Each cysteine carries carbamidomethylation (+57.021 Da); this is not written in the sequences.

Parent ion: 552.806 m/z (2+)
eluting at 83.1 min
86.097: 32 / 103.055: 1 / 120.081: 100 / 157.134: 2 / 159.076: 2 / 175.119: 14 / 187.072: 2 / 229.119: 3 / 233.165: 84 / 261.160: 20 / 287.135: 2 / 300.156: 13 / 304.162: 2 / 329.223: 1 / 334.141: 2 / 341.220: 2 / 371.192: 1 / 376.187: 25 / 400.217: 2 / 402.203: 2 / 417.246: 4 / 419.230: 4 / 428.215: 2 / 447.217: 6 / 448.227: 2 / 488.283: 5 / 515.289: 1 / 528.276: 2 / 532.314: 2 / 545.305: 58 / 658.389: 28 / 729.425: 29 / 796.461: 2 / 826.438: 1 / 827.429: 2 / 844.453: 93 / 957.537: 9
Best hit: FLDALGALER
P(correct): 0.99
Other possibilities: none in contention
Mods: none
Intensity explained: 95%
Backbone bonds with an ion: 9 of 9
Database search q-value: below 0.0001
Order taken from the database: none
Assignments:
m/z 86.097: immonium L/I
m/z 120.081: immonium F
m/z 159.076: int DA-CO
m/z 175.119: y1
m/z 187.072: int DA
m/z 229.119: int LD
m/z 233.165: a2
m/z 261.160: b2
m/z 287.135: y2-NH3
m/z 300.156: int LDA
m/z 304.162: y2
m/z 371.192: int GALE
m/z 376.187: b3
m/z 400.217: y3-NH3
m/z 417.246: y3
m/z 488.283: y4
m/z 528.276: y5-NH3
m/z 545.305: y5
m/z 658.389: y6
m/z 729.425: y7
m/z 826.438: y8-H2O
m/z 827.429: y8-NH3
m/z 844.453: y8
m/z 957.537: y9

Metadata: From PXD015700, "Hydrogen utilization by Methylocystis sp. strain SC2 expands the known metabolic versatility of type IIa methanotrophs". Derived from Methylocystis hydrogenophila. Protease for the digest: trypsin. Mass spectrometer used: Q Exactive.